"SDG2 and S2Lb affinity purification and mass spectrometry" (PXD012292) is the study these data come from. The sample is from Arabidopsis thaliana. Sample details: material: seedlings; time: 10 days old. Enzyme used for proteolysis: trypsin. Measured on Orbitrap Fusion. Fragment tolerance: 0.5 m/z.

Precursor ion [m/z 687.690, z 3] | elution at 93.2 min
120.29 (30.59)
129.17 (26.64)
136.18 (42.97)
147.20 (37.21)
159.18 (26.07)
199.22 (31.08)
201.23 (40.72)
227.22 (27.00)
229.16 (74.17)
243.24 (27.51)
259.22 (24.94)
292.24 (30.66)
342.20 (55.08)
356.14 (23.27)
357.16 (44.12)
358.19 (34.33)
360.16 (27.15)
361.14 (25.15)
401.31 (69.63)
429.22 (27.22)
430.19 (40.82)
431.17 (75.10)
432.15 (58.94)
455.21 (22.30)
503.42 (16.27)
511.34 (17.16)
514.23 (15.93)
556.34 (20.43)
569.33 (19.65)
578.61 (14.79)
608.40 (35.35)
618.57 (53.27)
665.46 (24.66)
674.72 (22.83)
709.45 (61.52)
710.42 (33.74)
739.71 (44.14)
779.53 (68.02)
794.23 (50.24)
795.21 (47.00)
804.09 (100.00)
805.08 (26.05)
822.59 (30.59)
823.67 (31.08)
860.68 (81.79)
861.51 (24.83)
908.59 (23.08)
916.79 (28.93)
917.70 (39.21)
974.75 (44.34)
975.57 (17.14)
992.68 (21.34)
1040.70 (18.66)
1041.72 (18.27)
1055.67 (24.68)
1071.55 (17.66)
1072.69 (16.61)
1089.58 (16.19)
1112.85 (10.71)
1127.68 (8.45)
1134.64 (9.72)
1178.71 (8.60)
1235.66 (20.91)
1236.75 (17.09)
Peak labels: no assignments
Candidates, best first: not identified
Measured neutral mass: 2060.048 Da